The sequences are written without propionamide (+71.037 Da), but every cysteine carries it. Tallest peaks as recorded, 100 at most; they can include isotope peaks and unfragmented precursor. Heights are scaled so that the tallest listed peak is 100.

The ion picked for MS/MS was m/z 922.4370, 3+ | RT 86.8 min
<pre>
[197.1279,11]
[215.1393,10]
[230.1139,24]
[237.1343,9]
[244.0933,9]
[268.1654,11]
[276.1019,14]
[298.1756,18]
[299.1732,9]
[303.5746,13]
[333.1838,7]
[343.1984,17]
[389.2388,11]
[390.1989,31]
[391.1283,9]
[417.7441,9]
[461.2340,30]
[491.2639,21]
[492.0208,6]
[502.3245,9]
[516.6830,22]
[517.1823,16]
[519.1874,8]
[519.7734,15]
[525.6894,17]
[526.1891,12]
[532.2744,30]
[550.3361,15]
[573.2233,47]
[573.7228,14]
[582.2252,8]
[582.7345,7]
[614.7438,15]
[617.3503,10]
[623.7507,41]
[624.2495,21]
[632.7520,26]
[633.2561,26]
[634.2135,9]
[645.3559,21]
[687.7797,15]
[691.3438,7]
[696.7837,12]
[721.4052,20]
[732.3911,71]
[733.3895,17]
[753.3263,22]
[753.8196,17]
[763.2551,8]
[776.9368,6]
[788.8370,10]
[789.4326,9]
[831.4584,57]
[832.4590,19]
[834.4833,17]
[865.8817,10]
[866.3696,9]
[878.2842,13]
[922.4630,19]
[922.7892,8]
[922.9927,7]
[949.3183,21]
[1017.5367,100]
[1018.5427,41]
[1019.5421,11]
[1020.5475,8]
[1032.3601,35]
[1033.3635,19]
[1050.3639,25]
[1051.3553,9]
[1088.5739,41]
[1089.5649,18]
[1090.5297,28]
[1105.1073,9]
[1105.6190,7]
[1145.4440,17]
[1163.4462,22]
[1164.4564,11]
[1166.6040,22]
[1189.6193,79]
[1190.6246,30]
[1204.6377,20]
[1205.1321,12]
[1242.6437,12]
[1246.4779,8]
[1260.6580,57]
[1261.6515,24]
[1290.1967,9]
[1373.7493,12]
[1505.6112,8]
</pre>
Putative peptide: M[Oxidation]QDQDEDATLTQLATAWVSLAAGGEK
Reliability: secure
Could also be: none
Chemical formula: C116H185N31O45S
Explained intensity: 56%
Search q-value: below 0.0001
Protein's organism: Bos taurus
Measured neutral mass: 2764.289 Da
Order not shown by the fragments: M1-Q2, T11-Q12, G23-K26
Peak identities: int(TL-H2O) = 197.1279, int(TL) = 215.1393, int(TQ) = 230.1139, int(QD) = 244.0933, b2 = 276.1019, int(LTQ) = 343.1984, y4 = 390.1989, b3 = 391.1283, y5 = 461.2340, b4 = 519.1874, y6 = 532.2744, b5 = 634.2135, y7 = 645.3559, y8 = 732.3911, y8 isotope = 733.3895, b6 = 763.2551, y9 = 831.4584, y9 isotope = 832.4590, b7 = 878.2842, b8 = 949.3183, y10 = 1017.5367, y10 isotope = 1018.5427, y10 2nd isotope = 1019.5421, y10 3rd isotope = 1020.5475, b9-H2O = 1032.3601, b9-H2O isotope = 1033.3635, b9 = 1050.3639, y11 = 1088.5739, b10-H2O = 1145.4440, b10 = 1163.4462, b10 isotope = 1164.4564, y12 = 1189.6193, y12 isotope = 1190.6246, y13-H2O = 1242.6437, b11-H2O = 1246.4779, y13 = 1260.6580, y13 isotope = 1261.6515, y14 = 1373.7493
Probably co-isolated: HVTVIGGGLM[Oxidation]GAGIAQVAAATGHTVVLVDQTEDILEK, 4+, precursor 922.49. Ions: b2 = 237.1343, y3 = 389.2388, y4 = 502.3245, b5 = 550.3361, y5 = 617.3503, b9 = 834.4833, y9 = 1090.5297, b13 = 1166.6040

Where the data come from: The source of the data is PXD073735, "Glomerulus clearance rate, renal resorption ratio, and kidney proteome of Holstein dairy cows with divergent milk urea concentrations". The sample was obtained from Bos taurus. The sample: strain: German Holstein; material: kidney cortex and medulla; medium: total mixed ration, 15% crude protein. Protein cleavage by trypsin. The mass spectrometer used for acquisition was Q Exactive HF.